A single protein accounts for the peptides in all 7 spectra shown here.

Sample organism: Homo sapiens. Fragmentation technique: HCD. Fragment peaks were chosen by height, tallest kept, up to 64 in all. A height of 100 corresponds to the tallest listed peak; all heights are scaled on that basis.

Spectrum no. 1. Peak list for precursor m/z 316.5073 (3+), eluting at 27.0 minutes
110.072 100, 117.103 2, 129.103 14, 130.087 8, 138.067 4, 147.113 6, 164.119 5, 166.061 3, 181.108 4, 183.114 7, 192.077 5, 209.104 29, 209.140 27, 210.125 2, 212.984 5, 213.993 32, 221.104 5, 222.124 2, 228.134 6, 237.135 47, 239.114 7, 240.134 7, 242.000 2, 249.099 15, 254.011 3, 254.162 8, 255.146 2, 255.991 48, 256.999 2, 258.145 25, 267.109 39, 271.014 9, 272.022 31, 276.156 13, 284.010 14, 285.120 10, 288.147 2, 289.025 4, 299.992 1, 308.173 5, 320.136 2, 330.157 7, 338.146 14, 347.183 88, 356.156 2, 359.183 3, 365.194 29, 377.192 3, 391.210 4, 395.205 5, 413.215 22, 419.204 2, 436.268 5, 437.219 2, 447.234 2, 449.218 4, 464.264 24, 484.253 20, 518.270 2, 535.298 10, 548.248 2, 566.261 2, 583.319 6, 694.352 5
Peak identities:
147.113	y1 +K
276.156	y2 +E
413.215	y3 +H
484.253	y4 +A
583.319	y5 +V
237.135	b2 +HV
365.194	b3 +Q
464.264	b4 +V
535.298	b5 +A
129.103	y1-H2O
130.087	y1-NH3
258.145	y2-H2O
395.205	y3-H2O
694.352	y6-NH3
347.183	b3-H2O
447.234	b4-NH3
518.270	b5-NH3
209.140	a2
436.268	a4
181.108	int. AH-CO
209.104	int. AH
228.134	int. VQ
239.114	int. HE-CO
249.099	int. HE-H2O
267.109	int. HE
308.173	int. VAH
320.136	int. AHE-H2O
338.146	int. AHE
110.072	imm H
Peptide call: HVQVAHEK, probability 0.99

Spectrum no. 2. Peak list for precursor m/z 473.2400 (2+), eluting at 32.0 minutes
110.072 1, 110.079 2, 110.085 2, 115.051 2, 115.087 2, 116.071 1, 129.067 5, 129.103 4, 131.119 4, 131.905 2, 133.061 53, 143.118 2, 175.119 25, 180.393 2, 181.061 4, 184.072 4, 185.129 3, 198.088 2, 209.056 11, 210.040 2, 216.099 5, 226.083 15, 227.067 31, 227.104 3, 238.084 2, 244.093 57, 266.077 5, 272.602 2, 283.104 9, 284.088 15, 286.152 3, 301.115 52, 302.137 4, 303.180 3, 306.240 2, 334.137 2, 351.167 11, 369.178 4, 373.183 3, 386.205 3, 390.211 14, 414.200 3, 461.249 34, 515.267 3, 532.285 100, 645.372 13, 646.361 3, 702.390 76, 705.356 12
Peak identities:
175.119	y1 +R
303.180	y2 +Q
390.211	y3 +S
461.249	y4 +A
532.285	y5 +A
645.372	y6 +I
702.390	y7 +G
244.093	b2 +DQ
301.115	b3 +G
414.200	b4 +I
286.152	y2-NH3
373.183	y3-NH3
226.083	b2-H2O
227.067	b2-NH3
283.104	b3-H2O
284.088	b3-NH3
216.099	a2
386.205	a4
185.129	int. IA
Peptide call: DQGIAASQR, probability 0.99

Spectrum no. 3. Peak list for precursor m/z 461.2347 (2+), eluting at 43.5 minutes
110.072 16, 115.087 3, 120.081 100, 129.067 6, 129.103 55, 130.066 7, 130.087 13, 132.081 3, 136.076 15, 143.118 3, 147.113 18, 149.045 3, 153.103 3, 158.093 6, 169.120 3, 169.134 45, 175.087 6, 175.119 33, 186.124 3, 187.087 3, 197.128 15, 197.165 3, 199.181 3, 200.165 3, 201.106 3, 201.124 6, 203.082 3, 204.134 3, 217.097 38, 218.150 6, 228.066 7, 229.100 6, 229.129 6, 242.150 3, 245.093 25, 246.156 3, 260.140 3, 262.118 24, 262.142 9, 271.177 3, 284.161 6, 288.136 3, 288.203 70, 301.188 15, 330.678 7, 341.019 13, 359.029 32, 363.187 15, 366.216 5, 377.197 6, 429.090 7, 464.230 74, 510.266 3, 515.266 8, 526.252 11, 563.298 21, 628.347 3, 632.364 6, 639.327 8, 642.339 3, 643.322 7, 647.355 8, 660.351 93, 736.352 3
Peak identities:
175.119	y1 +R
246.156	y2 +A
377.197	y3 +M
464.230	y4 +S
563.298	y5 +V
660.351	y6 +P
330.678	y6 2+
262.118	b2 +FN
158.093	y1-NH3
229.129	y2-NH3
642.339	y6-H2O
643.322	y6-NH3
245.093	b2-NH3
169.134	int. PV-CO
197.128	int. PV
284.161	int. PVS
120.081	imm F
Peptide call: FNPVSMAR, probability 0.99

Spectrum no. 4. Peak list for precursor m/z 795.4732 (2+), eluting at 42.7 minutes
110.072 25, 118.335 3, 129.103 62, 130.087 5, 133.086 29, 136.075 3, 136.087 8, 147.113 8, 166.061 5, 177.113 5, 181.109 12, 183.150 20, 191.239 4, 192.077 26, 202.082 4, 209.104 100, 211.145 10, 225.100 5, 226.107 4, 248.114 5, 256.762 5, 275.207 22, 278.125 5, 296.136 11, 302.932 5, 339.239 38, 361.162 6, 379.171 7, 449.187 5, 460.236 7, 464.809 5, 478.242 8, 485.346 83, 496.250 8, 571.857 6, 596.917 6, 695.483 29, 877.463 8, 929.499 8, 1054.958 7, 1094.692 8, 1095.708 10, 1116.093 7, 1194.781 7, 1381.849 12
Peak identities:
147.113	y1 +K
275.207	y2 +K
485.346	y4 +PL
695.483	y6 +PI
1094.692	y10
1381.849	y13 +STV
209.104	b2 +AH
296.136	b3 +S
496.250	b5 +TV
129.103	y1-H2O
130.087	y1-NH3
278.125	b3-H2O
379.171	b4-H2O
478.242	b5-H2O
877.463	b9-H2O
181.109	a2
183.150	int. LP-CO
211.145	int. LP
225.100	int. HS
339.239	int. PLK
110.072	imm H
Peptide call: AHSTVGQTLPIPLKK, probability 0.99

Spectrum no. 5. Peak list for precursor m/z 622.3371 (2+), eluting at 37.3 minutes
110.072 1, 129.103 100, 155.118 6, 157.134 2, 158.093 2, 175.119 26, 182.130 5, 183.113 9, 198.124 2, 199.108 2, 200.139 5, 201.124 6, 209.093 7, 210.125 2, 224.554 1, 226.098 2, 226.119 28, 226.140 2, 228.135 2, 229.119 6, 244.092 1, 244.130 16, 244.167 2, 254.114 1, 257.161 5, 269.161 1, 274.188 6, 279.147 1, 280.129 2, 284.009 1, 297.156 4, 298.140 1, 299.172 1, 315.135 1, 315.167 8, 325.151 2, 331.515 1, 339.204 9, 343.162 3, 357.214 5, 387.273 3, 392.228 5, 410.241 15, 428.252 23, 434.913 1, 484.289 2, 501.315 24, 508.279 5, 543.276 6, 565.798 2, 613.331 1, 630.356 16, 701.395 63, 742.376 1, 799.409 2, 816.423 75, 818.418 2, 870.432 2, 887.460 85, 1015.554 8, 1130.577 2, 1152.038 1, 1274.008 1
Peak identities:
175.119	y1 +R
274.188	y2 +V
387.273	y3 +I
501.315	y4 +N
630.356	y5 +E
701.395	y6 +A
816.423	y7 +D
887.460	y8 +A
1015.554	y9 +K
508.279	y9 2+
1130.577	y10 +D
565.798	y10 2+
229.119	b2 +LD
357.214	b3 +K
428.252	b4 +A
543.276	b5 +D
158.093	y1-NH3
257.161	y2-NH3
484.289	y4-NH3
870.432	y8-NH3
339.204	b3-H2O
410.241	b4-H2O
201.124	a2
613.331	p-H2O 2+
200.139	int. KA
228.135	int. NI
244.092	int. EN
244.130	int. DK
315.167	int. DKA
Peptide call: LDKADAENIVR, probability 0.99

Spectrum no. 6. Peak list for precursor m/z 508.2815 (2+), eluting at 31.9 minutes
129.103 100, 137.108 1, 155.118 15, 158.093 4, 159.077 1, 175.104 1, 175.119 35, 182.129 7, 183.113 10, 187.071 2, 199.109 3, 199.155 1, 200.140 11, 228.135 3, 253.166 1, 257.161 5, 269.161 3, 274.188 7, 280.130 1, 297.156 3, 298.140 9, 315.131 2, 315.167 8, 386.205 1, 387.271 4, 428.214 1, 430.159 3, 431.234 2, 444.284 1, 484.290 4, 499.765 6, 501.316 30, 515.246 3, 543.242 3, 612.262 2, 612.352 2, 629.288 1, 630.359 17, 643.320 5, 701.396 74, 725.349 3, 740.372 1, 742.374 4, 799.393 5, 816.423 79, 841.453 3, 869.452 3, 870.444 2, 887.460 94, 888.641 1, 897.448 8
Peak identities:
175.119	y1 +R
274.188	y2 +V
387.271	y3 +I
501.316	y4 +N
630.359	y5 +E
701.396	y6 +A
816.423	y7 +D
887.460	y8 +A
200.140	b2 +KA
315.167	b3 +D
386.205	b4 +A
515.246	b5 +E
629.288	b6 +N
742.374	b7 +I
158.093	y1-NH3
257.161	y2-NH3
484.290	y4-NH3
612.352	y5-H2O
799.393	y7-NH3
869.452	y8-H2O
182.129	b2-H2O
183.113	b2-NH3
297.156	b3-H2O
298.140	b3-NH3
612.262	b6-NH3
725.349	b7-NH3
499.765	p-NH3 2+
159.077	int. AD-CO
187.071	int. AD
228.135	int. NI
315.131	int. AEN
428.214	int. AENI
430.159	int. DAEN
Peptide call: KADAENIVR, probability 0.99

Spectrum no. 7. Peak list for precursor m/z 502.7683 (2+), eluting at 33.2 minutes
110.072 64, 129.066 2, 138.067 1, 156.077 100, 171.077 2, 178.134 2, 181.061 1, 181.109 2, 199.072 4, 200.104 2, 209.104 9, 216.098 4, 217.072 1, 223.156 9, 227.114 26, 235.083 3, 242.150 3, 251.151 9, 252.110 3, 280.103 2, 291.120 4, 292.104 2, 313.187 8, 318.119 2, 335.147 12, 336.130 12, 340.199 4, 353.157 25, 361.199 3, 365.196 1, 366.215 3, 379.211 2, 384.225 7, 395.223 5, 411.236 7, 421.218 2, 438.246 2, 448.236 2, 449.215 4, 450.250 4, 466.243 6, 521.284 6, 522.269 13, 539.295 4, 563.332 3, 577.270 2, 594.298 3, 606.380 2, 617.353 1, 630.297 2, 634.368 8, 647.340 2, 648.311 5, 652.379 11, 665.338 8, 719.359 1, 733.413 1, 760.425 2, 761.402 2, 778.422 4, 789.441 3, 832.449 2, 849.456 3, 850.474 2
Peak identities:
156.077	y1 +H
227.114	y2 +A
340.199	y3 +L
411.236	y4 +A
539.295	y5 +Q
652.379	y6 +I
789.441	y7 +H
395.223	y7 2+
216.098	b2 +TN
353.157	b3 +H
466.243	b4 +I
594.298	b5 +Q
665.338	b6 +A
778.422	b7 +L
849.456	b8 +A
138.067	y1-H2O
209.104	y2-H2O
522.269	y5-NH3
199.072	b2-NH3
335.147	b3-H2O
336.130	b3-NH3
448.236	b4-H2O
449.215	b4-NH3
577.270	b5-NH3
648.311	b6-NH3
761.402	b7-NH3
438.246	a4
200.104	int. QA
223.156	int. HI-CO
242.150	int. IQ
251.151	int. HI
252.110	int. NH
313.187	int. IQA
365.196	int. NHI
379.211	int. HIQ
384.225	int. QALA
450.250	int. HIQA
110.072	imm H
Peptide call: TNHIQALAH, probability 0.99

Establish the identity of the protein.
Glucokinase regulatory protein (GCKR, Q14397).

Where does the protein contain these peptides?
LDKADAENIVR (41-51), KADAENIVR (43-51), FNPVSMAR (208-215), DQGIAASQR (282-290), TNHIQALAH (430-438), AHSTVGQTLPIPLKK (437-451), HVQVAHEK (560-567).

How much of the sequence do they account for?
9% coverage, from 58 of 625 residues.